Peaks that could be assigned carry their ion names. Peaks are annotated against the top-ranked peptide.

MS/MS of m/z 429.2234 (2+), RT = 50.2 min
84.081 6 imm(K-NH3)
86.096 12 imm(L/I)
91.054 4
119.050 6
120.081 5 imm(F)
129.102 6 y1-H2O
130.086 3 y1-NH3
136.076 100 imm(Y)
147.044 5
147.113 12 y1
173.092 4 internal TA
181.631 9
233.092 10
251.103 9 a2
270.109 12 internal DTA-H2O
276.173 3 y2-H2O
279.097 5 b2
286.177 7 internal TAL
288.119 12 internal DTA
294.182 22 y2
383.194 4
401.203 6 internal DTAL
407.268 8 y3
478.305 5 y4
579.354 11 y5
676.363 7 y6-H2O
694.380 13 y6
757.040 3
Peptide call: YDTALFK [0.99]
Calculated mass: 856.4331 Da
Share of listed intensity explained: 87%
Specificity: one end was not made by the enzyme

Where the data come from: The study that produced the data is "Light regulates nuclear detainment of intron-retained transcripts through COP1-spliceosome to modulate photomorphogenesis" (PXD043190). The sample was obtained from Arabidopsis thaliana. The sample: genotype: DCS3 overexpression (HA tag); treatment: immunoprecipitation bait DCS3 (HA tag). Peptides were produced with trypsin as the protease. Instrument and fragmentation method: Orbitrap Fusion, HCD.